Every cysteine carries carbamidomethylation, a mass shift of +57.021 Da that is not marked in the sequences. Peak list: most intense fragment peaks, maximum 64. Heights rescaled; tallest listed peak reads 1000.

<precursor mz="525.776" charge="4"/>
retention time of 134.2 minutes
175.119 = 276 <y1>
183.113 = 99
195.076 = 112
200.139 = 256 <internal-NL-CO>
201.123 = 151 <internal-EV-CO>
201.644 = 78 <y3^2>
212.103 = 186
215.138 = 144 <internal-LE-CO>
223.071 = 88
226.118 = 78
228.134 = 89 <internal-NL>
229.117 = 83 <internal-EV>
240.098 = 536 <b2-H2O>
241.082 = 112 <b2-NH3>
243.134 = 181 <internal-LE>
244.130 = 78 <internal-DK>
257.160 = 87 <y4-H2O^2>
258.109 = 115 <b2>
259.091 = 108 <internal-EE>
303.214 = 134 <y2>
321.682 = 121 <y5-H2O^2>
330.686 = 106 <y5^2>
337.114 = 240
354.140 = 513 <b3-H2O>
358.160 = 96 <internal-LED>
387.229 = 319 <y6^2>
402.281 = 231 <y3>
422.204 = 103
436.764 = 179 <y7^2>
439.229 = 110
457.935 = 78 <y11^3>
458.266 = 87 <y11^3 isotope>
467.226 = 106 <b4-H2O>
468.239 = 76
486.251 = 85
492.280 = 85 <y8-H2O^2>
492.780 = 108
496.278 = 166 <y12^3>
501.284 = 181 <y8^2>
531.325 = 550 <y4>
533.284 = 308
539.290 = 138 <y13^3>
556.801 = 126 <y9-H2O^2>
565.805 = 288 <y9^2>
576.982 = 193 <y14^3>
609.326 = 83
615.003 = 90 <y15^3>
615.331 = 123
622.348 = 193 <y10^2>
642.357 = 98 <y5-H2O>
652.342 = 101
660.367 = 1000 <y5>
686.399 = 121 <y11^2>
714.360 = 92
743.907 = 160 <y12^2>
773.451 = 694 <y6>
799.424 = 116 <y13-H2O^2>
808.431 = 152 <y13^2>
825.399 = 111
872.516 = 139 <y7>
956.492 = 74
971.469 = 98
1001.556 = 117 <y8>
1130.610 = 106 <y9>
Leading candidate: EQNLEDKLEEVLEEVKR, probability 0.99
PTMs: none
Monoisotopic mass: 2099.0746 Da
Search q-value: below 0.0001
Protein: Oxaloacetate decarboxylase alpha chain (oadA, O67544)
Residues: 311-327
Organism: Aquifex aeolicus
Precursor neutral mass: 2099.075 Da
Residues the ladder does not order: E1-Q2

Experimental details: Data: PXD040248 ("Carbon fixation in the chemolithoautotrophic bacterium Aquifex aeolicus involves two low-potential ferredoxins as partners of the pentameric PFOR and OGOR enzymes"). organism=Aquifex aeolicus. Experimental condition: strain: VF5; material: cells; medium: SME mineral medium with thiosulfate under H2/CO2; time: late exponential phase; extract: total protein extract (5% SDS), S-Trap digestion. The peptides come from proteins digested with trypsin. Fragmentation by HCD; spectra measured on Q Exactive.